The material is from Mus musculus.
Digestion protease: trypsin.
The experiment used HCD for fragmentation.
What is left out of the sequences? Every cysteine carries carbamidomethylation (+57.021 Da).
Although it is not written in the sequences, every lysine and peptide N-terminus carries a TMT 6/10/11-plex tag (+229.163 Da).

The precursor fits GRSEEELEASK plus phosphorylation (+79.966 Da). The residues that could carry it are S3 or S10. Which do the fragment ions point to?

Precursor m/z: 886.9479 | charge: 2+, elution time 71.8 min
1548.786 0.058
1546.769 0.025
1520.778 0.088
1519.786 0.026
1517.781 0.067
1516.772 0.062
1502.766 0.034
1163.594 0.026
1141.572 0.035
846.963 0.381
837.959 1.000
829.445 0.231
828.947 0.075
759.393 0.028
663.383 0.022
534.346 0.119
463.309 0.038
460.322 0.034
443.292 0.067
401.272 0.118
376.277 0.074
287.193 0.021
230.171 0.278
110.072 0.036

The site of modification is S3; the peptide is GRS[Phospho]EEELEASK. Putting the modification on S3 matches y2 at 463.309, y3 at 534.346 and y8 at 1163.594; putting it on S10 does not.

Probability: 99%
Ions assigned:
mz,ion
230.171,tag ion
287.193,b1
376.277,y1
443.292,b2
463.309,y2
534.346,y3
663.383,y4
837.959,precursor-H3PO4²⁺
1141.572,b8-H3PO4
1163.594,y8